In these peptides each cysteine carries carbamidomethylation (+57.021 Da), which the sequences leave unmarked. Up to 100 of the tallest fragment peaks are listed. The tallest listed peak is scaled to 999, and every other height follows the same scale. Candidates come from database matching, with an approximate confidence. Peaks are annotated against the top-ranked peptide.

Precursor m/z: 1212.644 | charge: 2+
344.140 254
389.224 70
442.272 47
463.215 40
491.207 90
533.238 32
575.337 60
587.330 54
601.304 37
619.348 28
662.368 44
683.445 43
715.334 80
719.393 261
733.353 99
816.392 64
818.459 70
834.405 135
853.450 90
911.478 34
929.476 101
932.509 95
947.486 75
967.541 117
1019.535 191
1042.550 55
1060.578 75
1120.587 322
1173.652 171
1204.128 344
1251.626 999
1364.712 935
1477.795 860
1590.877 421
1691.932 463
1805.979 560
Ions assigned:
344.14	b3
491.21	b4
575.34	y5
601.30	b5-18
662.37	y6
715.33	b6-18
719.39	y7
733.35	b6
816.39	b7-18
818.46	y8
834.41	b7
853.45	b15(2+)
929.48	b8-18
932.51	y9
947.49	b8
967.54	y18(2+)
1019.54	y10
1042.55	b9-18
1060.58	b9
1120.59	y11
1173.65	b10
1204.13	precursor-17(2+)
1251.63	y12
1364.71	y13
1477.80	y14
1590.88	y15
1691.93	y16
1805.98	y17
ID: (+27.99)-TVDFKNTLLIMTSNVGSSVIEK (80%)
Precursor neutral mass: 2423.273 Da

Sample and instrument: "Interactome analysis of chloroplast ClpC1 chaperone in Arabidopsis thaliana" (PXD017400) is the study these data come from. Source organism: Arabidopsis thaliana. Sample conditions: material: rosette leaf, StrepTactin affinity eluate. Digestion protease: trypsin. Mass spectrometer: Q Exactive.